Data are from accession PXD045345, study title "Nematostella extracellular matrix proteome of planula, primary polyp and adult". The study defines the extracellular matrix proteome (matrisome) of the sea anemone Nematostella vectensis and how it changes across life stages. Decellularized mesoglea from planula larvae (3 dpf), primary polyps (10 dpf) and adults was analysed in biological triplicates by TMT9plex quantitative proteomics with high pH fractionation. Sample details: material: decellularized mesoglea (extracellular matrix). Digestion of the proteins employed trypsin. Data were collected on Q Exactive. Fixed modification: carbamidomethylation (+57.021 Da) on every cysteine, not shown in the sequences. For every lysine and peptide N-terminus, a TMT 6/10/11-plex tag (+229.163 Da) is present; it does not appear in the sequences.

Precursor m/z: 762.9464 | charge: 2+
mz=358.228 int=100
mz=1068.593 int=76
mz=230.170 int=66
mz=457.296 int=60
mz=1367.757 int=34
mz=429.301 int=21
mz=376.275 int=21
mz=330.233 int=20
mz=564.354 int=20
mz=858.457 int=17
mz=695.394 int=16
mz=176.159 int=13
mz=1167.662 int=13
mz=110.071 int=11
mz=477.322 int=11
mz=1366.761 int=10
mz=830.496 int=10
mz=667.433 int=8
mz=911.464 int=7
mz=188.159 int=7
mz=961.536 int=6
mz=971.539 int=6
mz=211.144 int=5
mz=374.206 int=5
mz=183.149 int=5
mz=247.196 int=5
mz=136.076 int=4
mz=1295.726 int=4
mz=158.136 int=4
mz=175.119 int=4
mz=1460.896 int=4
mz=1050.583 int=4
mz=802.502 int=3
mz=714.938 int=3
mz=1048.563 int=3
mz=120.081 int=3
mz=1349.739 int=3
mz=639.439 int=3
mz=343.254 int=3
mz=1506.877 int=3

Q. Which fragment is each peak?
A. 376.275 y1 +K; 477.322 y2 +T; 564.354 y3 +S; 695.394 y4 +M; 858.457 y5 +Y; 971.539 y6 +L; 1068.593 y7 +P; 1167.662 y8 +V; 358.228 b1 +Q; 457.296 b2 +V; 667.433 b4 +PL; 830.496 b5 +Y; 961.536 b6 +M; 1048.563 b7 +S; 1050.583 y7-H2O; 330.233 a1; 429.301 a2; 639.439 a4; 802.502 a5; 183.149 internal PL-CO; 211.144 internal PL; 374.206 internal PLY; 136.076 imm Y; 230.170 tag ion

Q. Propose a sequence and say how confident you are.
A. QVPLYMSTK, 0.99

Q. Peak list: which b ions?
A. b1, b2, b4, b5, b6 and b7.

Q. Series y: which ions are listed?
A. y1, y2, y3, y4, y5, y6, y7 and y8.

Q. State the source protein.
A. Isocitrate dehydrogenase [NADP] (NEMVEDRAFT_v1g205753, A7S2F7), residues 186 to 194.

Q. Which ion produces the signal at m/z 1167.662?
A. m/z 1167.662 is labelled y8, which refers to the last 8 residues (VPLYMSTK), charge 1+.